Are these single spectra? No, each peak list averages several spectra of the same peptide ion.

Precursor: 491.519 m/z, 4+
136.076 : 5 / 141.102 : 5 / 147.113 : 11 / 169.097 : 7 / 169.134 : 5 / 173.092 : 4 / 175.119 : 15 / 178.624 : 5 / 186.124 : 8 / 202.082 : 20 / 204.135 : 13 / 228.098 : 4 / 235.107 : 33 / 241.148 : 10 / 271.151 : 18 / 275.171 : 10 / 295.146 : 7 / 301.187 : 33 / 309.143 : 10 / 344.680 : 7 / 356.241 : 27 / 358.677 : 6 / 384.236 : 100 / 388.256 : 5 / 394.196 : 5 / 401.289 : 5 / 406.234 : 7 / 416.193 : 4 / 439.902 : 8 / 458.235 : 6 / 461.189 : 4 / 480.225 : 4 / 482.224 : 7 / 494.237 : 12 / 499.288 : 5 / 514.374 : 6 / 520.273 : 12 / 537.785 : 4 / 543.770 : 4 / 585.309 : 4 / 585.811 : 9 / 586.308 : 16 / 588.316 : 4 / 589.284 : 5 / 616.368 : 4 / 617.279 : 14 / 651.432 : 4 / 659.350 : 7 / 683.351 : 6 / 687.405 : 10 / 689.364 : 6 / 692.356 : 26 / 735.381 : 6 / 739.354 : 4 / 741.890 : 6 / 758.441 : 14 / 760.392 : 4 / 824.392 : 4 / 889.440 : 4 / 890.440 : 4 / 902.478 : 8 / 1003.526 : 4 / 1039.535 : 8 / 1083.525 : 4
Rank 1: RNIPVGSTVHNVEMKPGK
Confidence: very high, 99%
Runners-up: -
Mods: none
Assigned peaks:
* 147.113 = y1 +K
* 204.135 = y2 +G
* 301.187 = y3 +P
* 689.364 = y6 +EMK
* 902.478 = y8 +NV
* 1039.535 = y9 +H
* 520.273 = y9^2
* 692.356 = y13^2
* 741.890 = y14^2 +V
* 271.151 = b2 +RN
* 384.236 = b3 +I
* 241.148 = b4^2 +P
* 588.316 = b11^2
* 186.124 = y2-H2O
* 683.351 = y13-H2O^2
* 356.241 = a3
* 480.225 = internal-HNVE

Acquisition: Taxon: Escherichia coli. The data were collected using HCD fragmentation.